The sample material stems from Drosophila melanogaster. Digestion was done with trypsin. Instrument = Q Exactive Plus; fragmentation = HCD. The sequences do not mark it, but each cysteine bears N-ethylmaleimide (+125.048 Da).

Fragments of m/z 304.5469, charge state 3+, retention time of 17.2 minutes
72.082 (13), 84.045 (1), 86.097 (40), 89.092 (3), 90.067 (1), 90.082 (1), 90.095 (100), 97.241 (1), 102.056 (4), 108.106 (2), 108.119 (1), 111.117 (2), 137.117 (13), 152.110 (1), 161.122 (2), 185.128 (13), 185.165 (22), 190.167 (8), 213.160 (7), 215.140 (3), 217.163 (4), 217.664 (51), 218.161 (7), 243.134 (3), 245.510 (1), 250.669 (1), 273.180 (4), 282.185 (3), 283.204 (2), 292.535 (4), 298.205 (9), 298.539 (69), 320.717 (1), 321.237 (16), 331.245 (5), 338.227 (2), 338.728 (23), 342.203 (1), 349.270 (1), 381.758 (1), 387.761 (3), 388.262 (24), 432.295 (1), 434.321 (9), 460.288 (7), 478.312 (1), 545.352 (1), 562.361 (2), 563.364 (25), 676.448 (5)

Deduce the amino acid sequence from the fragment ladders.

Given a precursor m/z of 304.5469 and a charge of 3+, the neutral mass equals 910.619 Da.

y-ion series, C-terminus onward, starting at 19.018 (water plus a proton):
y1 185.128: +166.110 = R(+10.01)
y2 321.237: +136.109 = K(+8.01)
y3 434.321: +113.084 = L/I
y4 563.364: +129.043 = E
y5 676.448: +113.084 = L/I
Remaining mass between the last y ion and MH+: 235.18 = an unread stretch

b series, read from the N-terminus, beginning at a proton (1.007):
b 349.270: +348.263 = an unread stretch
b 478.312: +129.042 = E
What remains between the final b ion and the whole peptide (MH+, less water)? 415.30 = an unread stretch

Sequence with mass gaps: [gap 235.18]LELK[Label:13C(6)15N(2)]R[Label:13C(6)15N(4)]. L stands for leucine or isoleucine, which have the same mass.

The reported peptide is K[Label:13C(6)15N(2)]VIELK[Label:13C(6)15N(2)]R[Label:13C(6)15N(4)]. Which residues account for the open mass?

Gap 235.18 -> K[Label:13C(6)15N(2)]V (235.178)
The peptide's calculated mass is 910.617 Da.

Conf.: 0.99
Peaks accounted for:
72.082,immonium V
84.045,immonium E-H2O
86.097,immonium L/I
102.056,immonium E
161.122,y2^2+
185.128,y1
185.165,internal VI-CO
213.160,internal VI
215.140,internal IE-CO
217.664,y3^2+
243.134,internal IE
273.180,y4-H2O^2+
282.185,y4^2+
321.237,y2
338.728,y5^2+
342.203,internal VIE
349.270,b3
388.262,y6^2+
434.321,y3
478.312,b4
545.352,y4-H2O
563.364,y4
676.448,y5